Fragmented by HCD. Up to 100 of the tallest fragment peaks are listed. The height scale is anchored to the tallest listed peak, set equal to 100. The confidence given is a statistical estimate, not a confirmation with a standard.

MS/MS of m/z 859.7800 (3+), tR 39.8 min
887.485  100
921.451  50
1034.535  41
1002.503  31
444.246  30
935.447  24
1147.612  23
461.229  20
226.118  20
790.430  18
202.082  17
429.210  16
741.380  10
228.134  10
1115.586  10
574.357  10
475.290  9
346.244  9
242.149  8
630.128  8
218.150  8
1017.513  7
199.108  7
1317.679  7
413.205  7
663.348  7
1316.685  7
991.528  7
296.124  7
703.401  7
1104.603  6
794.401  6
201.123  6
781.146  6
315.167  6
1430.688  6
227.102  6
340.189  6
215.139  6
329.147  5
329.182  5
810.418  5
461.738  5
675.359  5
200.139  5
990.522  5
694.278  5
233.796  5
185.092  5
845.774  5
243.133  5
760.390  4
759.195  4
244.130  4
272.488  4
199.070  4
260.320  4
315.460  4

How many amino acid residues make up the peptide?
Peptide length = 23 residues.

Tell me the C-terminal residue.
Lysine [K].

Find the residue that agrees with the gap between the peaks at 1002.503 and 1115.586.
For a gap of 113.083, the match is leucine or isoleucine (L/I), with residue mass 113.084.

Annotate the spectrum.
y2 +AK 218.150; y3 +K 346.244; y4 +E 475.290; y5 +V 574.357; y6 +E 703.401; y7 +S 790.430; y8 +P 887.485; y8(2+) 444.246; y9 +D 1002.503; y10 +L 1115.586; y12 +SN 1316.685; y13 +N 1430.688; b2 +(carb)-SL 244.130; b4 +QG 429.210; b8 921.451; b8(2+) 461.229; b9 +L 1034.535; b10 +L 1147.612; y2-H2O 200.139; y2-NH3 201.123; b2-H2O 226.118; b9-NH3 1017.513; int. PS 185.092; int. NS 202.082; int. LN 228.134; int. LQ 242.149; int. LNS 315.167; int. EKA 329.182; int. LDPS 413.205; y12 iso1 1317.679

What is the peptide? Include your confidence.
(carb)-SLQGLHNQLLNSNLDPSEVEKAK (99%)